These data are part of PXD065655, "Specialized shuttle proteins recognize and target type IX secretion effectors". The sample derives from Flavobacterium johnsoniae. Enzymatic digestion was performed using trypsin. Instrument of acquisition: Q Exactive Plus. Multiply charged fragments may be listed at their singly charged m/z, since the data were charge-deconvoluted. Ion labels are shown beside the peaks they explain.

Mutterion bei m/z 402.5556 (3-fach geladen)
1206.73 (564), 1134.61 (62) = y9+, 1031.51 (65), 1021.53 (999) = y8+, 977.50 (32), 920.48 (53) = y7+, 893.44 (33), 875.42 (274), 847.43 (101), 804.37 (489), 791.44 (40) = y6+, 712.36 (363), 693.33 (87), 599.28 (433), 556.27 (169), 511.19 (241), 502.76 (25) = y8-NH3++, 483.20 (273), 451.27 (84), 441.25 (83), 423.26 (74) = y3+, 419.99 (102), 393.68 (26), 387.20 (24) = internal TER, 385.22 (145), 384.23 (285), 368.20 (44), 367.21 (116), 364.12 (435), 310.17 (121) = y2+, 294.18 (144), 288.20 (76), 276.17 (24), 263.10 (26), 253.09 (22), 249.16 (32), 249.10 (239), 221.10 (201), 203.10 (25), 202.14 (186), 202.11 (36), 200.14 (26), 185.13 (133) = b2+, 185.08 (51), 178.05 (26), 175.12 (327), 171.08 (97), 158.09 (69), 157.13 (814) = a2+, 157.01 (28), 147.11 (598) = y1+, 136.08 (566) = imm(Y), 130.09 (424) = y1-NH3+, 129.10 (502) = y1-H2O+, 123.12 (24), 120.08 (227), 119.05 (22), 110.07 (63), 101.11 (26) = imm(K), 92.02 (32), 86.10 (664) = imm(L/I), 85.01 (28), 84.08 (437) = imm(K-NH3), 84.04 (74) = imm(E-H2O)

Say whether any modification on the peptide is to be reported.
No, none.

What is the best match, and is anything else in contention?
1) AITERPDLYK (confidence 0.99)

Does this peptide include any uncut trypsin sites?
No missed sites.

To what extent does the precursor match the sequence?
A theoretical m/z of 402.5557 puts the error at -0.2 ppm.

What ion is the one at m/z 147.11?
For m/z 147.11, the assignment is y1+: the last residue (K), charge 1+.

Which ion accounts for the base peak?
What appears at m/z 1021.53 is y8+, namely the last 8 residues (TERPDLYK), charge 1+.